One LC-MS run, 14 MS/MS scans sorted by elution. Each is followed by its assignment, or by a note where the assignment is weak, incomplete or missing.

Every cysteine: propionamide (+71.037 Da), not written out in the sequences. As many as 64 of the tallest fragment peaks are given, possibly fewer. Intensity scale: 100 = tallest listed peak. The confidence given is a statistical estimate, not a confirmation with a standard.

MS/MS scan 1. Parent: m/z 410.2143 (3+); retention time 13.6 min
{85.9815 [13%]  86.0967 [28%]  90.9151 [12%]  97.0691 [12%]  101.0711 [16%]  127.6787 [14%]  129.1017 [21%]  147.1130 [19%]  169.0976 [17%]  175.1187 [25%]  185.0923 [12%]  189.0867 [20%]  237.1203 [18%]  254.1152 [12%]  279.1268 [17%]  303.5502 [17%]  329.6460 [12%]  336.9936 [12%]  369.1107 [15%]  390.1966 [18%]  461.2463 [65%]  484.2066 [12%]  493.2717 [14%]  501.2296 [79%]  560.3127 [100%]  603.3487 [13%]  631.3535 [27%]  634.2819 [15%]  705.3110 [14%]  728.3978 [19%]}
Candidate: no peptide assigned

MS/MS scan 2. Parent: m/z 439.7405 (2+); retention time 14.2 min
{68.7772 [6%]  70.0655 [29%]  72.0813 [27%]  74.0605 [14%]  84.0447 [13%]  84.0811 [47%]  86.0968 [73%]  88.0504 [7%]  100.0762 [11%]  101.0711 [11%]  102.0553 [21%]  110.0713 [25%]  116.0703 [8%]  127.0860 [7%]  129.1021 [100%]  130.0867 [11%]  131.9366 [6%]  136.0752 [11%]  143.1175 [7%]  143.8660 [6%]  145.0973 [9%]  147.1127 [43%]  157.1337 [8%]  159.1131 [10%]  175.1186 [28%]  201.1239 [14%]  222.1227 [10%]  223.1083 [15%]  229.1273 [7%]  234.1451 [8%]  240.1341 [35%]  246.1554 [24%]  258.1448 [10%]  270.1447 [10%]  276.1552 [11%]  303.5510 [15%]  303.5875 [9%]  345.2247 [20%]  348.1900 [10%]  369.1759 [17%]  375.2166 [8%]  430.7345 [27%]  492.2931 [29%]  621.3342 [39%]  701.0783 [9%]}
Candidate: EKEFVAR [0.95]
Ions assigned:
{68.7772 [6%](unknown)  70.0655 [29%](unknown)  72.0813 [27%](immonium V)  74.0605 [14%](unknown)  84.0447 [13%](immonium E-H2O)  84.0811 [47%](immonium K-NH3)  86.0968 [73%](unknown)  88.0504 [7%](unknown)  100.0762 [11%](unknown)  101.0711 [11%](unknown)  102.0553 [21%](a1)  110.0713 [25%](unknown)  116.0703 [8%](unknown)  127.0860 [7%](unknown)  129.1021 [100%](unknown)  130.0867 [11%](unknown)  131.9366 [6%](unknown)  136.0752 [11%](unknown)  143.1175 [7%](unknown)  143.8660 [6%](unknown)  145.0973 [9%](unknown)  147.1127 [43%](unknown)  157.1337 [8%](unknown)  159.1131 [10%](unknown)  175.1186 [28%](y1)  201.1239 [14%](unknown)  222.1227 [10%](unknown)  223.1083 [15%](unknown)  229.1273 [7%](y2-NH3)  234.1451 [8%](unknown)  240.1341 [35%](b2-H2O)  246.1554 [24%](y2)  258.1448 [10%](b2)  270.1447 [10%](unknown)  276.1552 [11%](unknown)  303.5510 [15%](unknown)  303.5875 [9%](unknown)  345.2247 [20%](y3)  348.1900 [10%](unknown)  369.1759 [17%](b3-H2O)  375.2166 [8%](y6++)  430.7345 [27%](precursor-H2O++)  492.2931 [29%](y4)  621.3342 [39%](y5)  701.0783 [9%](unknown)}

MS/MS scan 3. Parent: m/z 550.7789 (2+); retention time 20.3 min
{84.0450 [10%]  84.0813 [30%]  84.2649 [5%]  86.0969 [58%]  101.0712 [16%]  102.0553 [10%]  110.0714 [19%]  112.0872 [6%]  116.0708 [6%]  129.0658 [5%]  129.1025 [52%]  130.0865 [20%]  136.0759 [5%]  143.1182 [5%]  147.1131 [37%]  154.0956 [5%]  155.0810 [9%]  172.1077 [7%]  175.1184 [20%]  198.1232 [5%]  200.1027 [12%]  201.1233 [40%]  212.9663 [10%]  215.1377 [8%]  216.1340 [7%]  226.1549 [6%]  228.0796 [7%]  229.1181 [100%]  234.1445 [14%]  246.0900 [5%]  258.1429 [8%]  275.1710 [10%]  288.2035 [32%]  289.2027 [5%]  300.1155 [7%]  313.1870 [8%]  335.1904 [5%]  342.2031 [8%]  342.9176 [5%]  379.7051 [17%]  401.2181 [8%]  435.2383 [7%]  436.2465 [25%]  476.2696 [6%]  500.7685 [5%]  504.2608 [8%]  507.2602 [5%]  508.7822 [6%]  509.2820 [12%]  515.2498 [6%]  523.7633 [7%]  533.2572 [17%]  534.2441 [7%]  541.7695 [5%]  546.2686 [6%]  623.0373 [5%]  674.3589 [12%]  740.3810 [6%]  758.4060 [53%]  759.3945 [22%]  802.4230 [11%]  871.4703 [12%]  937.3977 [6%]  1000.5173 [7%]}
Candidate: unidentified

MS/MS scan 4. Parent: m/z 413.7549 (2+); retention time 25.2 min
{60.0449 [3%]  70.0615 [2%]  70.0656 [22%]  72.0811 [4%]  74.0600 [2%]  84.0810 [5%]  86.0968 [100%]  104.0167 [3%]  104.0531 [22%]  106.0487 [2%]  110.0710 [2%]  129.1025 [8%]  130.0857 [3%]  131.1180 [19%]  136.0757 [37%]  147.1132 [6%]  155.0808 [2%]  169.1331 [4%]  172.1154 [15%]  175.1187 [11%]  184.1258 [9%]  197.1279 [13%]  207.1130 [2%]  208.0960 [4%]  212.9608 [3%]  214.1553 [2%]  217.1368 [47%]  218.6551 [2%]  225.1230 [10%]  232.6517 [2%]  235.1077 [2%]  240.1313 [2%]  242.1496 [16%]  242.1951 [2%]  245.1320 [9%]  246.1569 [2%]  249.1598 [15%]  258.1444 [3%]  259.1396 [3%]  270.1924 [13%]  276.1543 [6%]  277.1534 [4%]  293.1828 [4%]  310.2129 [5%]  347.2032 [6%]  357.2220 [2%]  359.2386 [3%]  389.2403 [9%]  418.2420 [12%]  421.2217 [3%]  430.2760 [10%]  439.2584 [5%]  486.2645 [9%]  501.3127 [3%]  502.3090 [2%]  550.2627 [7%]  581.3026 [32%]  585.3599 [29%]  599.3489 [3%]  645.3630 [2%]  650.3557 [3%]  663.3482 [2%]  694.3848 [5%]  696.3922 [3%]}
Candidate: IQPVIEK [0.40]
Ions assigned:
{60.0449 [3%](unknown)  70.0615 [2%](unknown)  70.0656 [22%](immonium P)  72.0811 [4%](immonium V)  74.0600 [2%](unknown)  84.0810 [5%](immonium K-NH3)  86.0968 [100%](immonium L/I)  104.0167 [3%](unknown)  104.0531 [22%](unknown)  106.0487 [2%](unknown)  110.0710 [2%](unknown)  129.1025 [8%](y1-H2O)  130.0857 [3%](y1-NH3)  131.1180 [19%](unknown)  136.0757 [37%](unknown)  147.1132 [6%](y1)  155.0808 [2%](unknown)  169.1331 [4%](unknown)  172.1154 [15%](unknown)  175.1187 [11%](unknown)  184.1258 [9%](unknown)  197.1279 [13%](unknown)  207.1130 [2%](unknown)  208.0960 [4%](unknown)  212.9608 [3%](unknown)  214.1553 [2%](a2)  217.1368 [47%](unknown)  218.6551 [2%](unknown)  225.1230 [10%](b2-NH3)  232.6517 [2%](unknown)  235.1077 [2%](unknown)  240.1313 [2%](unknown)  242.1496 [16%](b2)  242.1951 [2%](unknown)  245.1320 [9%](unknown)  246.1569 [2%](unknown)  249.1598 [15%](unknown)  258.1444 [3%](y2-H2O)  259.1396 [3%](unknown)  270.1924 [13%](unknown)  276.1543 [6%](y2)  277.1534 [4%](unknown)  293.1828 [4%](y5++)  310.2129 [5%](int(PVI))  347.2032 [6%](unknown)  357.2220 [2%](unknown)  359.2386 [3%](unknown)  389.2403 [9%](y3)  418.2420 [12%](unknown)  421.2217 [3%](unknown)  430.2760 [10%](unknown)  439.2584 [5%](unknown)  486.2645 [9%](unknown)  501.3127 [3%](unknown)  502.3090 [2%](unknown)  550.2627 [7%](unknown)  581.3026 [32%](unknown)  585.3599 [29%](y5)  599.3489 [3%](unknown)  645.3630 [2%](unknown)  650.3557 [3%](unknown)  663.3482 [2%](unknown)  694.3848 [5%](unknown)  696.3922 [3%](y6-NH3)}
Likely interfering peptide: RIPPEGSAALAR [z=3] - y1 175.1187; y2 246.1569; b2 270.1924; y3 359.2386; y4 430.2760; y5 501.3127; y7 645.3630

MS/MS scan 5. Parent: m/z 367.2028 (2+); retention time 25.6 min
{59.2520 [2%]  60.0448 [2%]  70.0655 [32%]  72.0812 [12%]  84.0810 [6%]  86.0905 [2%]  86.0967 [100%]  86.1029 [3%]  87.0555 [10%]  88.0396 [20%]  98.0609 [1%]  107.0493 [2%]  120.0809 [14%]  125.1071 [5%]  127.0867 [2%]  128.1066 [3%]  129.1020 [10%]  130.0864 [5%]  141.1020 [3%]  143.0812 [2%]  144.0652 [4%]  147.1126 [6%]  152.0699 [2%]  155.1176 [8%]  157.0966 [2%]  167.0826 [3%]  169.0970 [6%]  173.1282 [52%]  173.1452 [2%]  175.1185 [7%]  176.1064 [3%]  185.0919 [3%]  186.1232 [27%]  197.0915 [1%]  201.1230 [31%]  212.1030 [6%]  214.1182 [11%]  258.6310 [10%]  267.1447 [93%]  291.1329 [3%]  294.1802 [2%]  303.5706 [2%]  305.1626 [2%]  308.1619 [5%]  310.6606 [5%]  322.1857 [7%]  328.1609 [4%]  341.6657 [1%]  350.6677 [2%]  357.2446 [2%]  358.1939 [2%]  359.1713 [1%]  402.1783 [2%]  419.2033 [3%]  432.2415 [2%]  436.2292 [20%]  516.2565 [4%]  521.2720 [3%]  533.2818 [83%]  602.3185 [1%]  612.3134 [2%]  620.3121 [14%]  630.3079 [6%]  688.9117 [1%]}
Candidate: no reliable match

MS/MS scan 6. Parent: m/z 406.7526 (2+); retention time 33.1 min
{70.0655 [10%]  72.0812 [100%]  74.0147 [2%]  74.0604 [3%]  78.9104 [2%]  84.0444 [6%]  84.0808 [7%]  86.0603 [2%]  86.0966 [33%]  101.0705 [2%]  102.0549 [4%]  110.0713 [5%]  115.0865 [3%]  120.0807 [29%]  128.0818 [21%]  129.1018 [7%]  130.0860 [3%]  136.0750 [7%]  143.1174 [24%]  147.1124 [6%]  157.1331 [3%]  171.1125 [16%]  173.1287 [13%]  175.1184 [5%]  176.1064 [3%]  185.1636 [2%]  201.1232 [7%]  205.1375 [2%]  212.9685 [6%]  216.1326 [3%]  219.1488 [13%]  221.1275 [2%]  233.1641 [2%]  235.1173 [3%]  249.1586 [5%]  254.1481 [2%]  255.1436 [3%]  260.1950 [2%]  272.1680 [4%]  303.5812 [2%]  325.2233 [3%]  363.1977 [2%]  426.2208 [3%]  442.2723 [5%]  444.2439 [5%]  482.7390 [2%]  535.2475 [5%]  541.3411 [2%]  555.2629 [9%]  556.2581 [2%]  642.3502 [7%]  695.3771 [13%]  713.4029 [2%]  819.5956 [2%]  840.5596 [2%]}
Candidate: VATGLVPR [0.35]
Ions assigned:
{70.0655 [10%](immonium P)  72.0812 [100%](immonium V)  74.0147 [2%](unknown)  74.0604 [3%](immonium T)  78.9104 [2%](unknown)  84.0444 [6%](unknown)  84.0808 [7%](unknown)  86.0603 [2%](unknown)  86.0966 [33%](immonium L/I)  101.0705 [2%](unknown)  102.0549 [4%](unknown)  110.0713 [5%](unknown)  115.0865 [3%](unknown)  120.0807 [29%](unknown)  128.0818 [21%](unknown)  129.1018 [7%](unknown)  130.0860 [3%](unknown)  136.0750 [7%](unknown)  143.1174 [24%](a2)  147.1124 [6%](unknown)  157.1331 [3%](unknown)  171.1125 [16%](b2)  173.1287 [13%](unknown)  175.1184 [5%](y1)  176.1064 [3%](unknown)  185.1636 [2%](unknown)  201.1232 [7%](unknown)  205.1375 [2%](unknown)  212.9685 [6%](unknown)  216.1326 [3%](unknown)  219.1488 [13%](unknown)  221.1275 [2%](unknown)  233.1641 [2%](unknown)  235.1173 [3%](unknown)  249.1586 [5%](unknown)  254.1481 [2%](b3-H2O)  255.1436 [3%](y2-NH3)  260.1950 [2%](unknown)  272.1680 [4%](y2)  303.5812 [2%](unknown)  325.2233 [3%](unknown)  363.1977 [2%](unknown)  426.2208 [3%](unknown)  442.2723 [5%](b5)  444.2439 [5%](unknown)  482.7390 [2%](unknown)  535.2475 [5%](unknown)  541.3411 [2%](b6)  555.2629 [9%](unknown)  556.2581 [2%](unknown)  642.3502 [7%](unknown)  695.3771 [13%](unknown)  713.4029 [2%](unknown)  819.5956 [2%](unknown)  840.5596 [2%](unknown)}

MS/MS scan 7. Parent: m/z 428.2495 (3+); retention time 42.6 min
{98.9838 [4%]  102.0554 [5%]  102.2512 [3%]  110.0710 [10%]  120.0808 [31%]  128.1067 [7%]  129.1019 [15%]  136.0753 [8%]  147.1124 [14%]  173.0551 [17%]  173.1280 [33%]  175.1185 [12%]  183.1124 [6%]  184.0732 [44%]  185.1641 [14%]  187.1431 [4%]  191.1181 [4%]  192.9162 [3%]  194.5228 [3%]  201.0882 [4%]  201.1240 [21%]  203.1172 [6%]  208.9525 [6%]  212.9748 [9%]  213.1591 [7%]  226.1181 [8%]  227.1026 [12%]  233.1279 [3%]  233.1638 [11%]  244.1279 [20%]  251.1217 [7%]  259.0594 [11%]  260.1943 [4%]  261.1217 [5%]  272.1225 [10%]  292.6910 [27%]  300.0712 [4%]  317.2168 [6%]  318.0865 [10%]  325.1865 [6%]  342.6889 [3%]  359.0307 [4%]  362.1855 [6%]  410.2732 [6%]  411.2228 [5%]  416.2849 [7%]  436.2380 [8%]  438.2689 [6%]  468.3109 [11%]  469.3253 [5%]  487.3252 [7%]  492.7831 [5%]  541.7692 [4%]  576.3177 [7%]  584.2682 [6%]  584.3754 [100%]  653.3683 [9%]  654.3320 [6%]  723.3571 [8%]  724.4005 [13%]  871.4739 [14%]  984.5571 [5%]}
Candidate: no reliable match

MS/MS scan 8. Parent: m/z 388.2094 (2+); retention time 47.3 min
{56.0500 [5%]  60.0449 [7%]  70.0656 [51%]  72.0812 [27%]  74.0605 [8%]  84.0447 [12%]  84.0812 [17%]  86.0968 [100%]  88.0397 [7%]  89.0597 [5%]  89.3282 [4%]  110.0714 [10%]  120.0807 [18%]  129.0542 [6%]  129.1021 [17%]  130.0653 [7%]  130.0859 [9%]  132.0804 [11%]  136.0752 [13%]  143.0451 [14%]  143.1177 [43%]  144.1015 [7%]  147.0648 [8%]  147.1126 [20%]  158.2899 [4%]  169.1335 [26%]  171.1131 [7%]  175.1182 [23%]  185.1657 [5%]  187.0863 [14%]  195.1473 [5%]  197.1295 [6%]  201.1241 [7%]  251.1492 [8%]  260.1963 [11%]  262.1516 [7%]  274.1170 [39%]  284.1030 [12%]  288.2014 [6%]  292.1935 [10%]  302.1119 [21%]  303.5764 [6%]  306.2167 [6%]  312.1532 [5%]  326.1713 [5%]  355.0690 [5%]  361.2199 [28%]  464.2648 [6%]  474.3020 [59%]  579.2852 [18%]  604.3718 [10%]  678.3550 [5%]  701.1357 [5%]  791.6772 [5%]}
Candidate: unidentified

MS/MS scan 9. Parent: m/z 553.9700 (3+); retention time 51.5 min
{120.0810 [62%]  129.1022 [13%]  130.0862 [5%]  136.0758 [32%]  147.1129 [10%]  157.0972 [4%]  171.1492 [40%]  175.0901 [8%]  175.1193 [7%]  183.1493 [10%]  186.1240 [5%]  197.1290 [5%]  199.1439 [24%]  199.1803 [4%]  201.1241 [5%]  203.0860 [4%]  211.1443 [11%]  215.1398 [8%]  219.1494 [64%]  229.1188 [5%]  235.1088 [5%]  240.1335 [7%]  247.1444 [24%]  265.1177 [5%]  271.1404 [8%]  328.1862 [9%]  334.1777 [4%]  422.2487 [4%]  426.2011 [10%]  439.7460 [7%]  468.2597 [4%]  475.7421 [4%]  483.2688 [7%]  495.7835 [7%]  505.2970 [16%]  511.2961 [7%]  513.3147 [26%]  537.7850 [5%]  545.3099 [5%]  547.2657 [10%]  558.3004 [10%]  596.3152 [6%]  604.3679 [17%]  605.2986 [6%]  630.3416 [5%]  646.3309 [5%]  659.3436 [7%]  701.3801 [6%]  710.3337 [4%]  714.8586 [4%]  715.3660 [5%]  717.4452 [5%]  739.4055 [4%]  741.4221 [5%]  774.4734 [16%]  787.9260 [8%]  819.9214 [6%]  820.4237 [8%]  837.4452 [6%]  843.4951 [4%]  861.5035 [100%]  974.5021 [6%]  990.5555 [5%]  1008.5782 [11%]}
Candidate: none found

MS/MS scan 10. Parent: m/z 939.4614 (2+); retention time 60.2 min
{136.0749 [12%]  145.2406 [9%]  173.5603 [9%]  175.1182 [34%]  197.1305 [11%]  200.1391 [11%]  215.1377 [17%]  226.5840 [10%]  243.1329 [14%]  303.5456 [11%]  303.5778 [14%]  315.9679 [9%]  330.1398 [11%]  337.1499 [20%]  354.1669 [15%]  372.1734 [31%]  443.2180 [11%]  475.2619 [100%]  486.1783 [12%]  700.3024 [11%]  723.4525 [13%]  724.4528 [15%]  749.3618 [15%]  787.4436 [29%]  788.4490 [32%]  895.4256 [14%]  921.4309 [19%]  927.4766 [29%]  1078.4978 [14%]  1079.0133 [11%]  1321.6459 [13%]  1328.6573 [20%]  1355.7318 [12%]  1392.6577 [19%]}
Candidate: not identified

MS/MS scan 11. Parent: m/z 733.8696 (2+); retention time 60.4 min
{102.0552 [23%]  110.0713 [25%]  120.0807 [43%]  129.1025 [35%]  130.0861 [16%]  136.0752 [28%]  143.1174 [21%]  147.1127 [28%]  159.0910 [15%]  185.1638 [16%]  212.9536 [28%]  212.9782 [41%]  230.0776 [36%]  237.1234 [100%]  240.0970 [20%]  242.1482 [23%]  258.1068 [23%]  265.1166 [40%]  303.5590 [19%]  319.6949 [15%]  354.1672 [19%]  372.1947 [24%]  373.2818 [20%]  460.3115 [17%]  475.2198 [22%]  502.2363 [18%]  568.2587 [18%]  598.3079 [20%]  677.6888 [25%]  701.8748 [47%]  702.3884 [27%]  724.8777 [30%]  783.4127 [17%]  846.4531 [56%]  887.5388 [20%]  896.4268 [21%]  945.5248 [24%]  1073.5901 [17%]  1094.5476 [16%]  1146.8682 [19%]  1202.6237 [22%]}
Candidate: no reliable match

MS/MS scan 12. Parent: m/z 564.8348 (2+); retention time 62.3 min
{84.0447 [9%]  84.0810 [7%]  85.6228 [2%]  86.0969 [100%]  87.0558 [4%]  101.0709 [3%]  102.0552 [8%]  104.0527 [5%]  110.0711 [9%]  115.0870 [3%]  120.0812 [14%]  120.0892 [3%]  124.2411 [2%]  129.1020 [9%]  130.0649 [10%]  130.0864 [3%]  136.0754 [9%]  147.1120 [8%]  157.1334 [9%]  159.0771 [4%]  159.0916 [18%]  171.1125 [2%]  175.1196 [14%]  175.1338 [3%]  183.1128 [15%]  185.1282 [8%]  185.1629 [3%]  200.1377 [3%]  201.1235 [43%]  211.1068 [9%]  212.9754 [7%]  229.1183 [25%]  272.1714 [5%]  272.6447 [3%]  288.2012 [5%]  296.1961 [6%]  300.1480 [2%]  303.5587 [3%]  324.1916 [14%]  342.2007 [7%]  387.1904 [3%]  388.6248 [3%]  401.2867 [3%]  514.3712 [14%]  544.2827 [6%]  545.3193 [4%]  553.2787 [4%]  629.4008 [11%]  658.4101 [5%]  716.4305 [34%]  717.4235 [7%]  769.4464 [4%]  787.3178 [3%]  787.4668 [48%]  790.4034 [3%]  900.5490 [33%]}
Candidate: unassigned

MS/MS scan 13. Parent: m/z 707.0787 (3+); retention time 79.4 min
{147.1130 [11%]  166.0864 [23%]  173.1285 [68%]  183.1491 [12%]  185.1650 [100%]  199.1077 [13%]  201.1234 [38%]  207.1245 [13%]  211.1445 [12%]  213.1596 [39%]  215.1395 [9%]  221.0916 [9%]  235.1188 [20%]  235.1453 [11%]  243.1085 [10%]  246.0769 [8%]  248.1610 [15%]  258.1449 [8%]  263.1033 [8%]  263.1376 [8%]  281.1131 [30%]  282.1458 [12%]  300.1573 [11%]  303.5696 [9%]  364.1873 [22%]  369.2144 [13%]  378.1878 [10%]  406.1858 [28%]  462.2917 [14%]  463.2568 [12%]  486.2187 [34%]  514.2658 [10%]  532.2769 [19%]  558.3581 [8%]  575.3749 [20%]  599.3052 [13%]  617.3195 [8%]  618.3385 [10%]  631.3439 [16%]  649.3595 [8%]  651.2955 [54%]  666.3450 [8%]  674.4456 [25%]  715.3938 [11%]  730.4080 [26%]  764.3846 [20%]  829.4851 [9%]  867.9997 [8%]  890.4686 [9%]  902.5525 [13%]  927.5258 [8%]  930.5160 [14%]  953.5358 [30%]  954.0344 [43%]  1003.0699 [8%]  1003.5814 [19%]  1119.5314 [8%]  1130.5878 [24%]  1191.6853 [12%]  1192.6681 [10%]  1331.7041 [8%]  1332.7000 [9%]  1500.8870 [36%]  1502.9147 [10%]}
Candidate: unassigned
Seems to contain ions of: TVYVSVLPTTADF [z=2] - y1 166.0864; b2 201.1234; y2 281.1131; b3 364.1873; b4 463.2568; b6 649.3595; y6 651.2955; y7 764.3846

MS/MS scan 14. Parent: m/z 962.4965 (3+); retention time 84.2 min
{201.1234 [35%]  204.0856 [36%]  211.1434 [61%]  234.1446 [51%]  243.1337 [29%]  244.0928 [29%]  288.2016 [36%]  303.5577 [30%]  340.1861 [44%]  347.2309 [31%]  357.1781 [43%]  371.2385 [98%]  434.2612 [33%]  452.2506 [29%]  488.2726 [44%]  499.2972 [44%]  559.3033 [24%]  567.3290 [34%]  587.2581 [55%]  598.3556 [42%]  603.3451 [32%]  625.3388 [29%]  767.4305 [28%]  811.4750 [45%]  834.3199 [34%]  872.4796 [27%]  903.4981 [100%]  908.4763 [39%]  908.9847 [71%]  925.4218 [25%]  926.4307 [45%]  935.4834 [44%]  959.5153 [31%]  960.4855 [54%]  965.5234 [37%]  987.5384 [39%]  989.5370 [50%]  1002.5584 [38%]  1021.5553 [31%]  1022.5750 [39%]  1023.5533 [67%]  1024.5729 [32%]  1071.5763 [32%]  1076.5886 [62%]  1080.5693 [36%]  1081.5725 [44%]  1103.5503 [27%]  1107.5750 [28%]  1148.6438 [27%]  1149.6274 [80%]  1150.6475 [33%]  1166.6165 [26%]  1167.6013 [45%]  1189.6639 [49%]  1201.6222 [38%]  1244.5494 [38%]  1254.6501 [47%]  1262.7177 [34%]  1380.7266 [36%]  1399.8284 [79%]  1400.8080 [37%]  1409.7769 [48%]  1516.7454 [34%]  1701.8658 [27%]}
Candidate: LTDENM[+15.9949]NPLEALEPILSSQNILSISK [0.90]
Ions assigned:
{201.1234 [35%](unknown)  204.0856 [36%](unknown)  211.1434 [61%](unknown)  234.1446 [51%](y2)  243.1337 [29%](unknown)  244.0928 [29%](unknown)  288.2016 [36%](unknown)  303.5577 [30%](unknown)  340.1861 [44%](unknown)  347.2309 [31%](y3)  357.1781 [43%](unknown)  371.2385 [98%](unknown)  434.2612 [33%](y4)  452.2506 [29%](unknown)  488.2726 [44%](unknown)  499.2972 [44%](unknown)  559.3033 [24%](unknown)  567.3290 [34%](unknown)  587.2581 [55%](unknown)  598.3556 [42%](unknown)  603.3451 [32%](unknown)  625.3388 [29%](unknown)  767.4305 [28%](unknown)  811.4750 [45%](unknown)  834.3199 [34%](b7)  872.4796 [27%](unknown)  903.4981 [100%](unknown)  908.4763 [39%](unknown)  908.9847 [71%](unknown)  925.4218 [25%](unknown)  926.4307 [45%](unknown)  935.4834 [44%](unknown)  959.5153 [31%](unknown)  960.4855 [54%](unknown)  965.5234 [37%](unknown)  987.5384 [39%](unknown)  989.5370 [50%](unknown)  1002.5584 [38%](unknown)  1021.5553 [31%](unknown)  1022.5750 [39%](unknown)  1023.5533 [67%](unknown)  1024.5729 [32%](unknown)  1071.5763 [32%](unknown)  1076.5886 [62%](y10)  1080.5693 [36%](unknown)  1081.5725 [44%](unknown)  1103.5503 [27%](unknown)  1107.5750 [28%](unknown)  1148.6438 [27%](unknown)  1149.6274 [80%](unknown)  1150.6475 [33%](unknown)  1166.6165 [26%](unknown)  1167.6013 [45%](unknown)  1189.6639 [49%](y11)  1201.6222 [38%](unknown)  1244.5494 [38%](b11)  1254.6501 [47%](unknown)  1262.7177 [34%](unknown)  1380.7266 [36%](unknown)  1399.8284 [79%](y13)  1400.8080 [37%](unknown)  1409.7769 [48%](unknown)  1516.7454 [34%](unknown)  1701.8658 [27%](unknown)}

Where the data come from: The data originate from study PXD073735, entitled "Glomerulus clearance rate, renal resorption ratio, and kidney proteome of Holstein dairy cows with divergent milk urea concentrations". Origin (species): Bos taurus. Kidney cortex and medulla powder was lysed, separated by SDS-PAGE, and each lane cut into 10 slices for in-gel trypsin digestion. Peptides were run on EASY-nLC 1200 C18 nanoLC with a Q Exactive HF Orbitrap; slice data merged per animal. Sample conditions: strain: German Holstein; material: kidney cortex and medulla; medium: total mixed ration, 15% crude protein. Digest: trypsin. The instrument in this experiment was Q Exactive HF.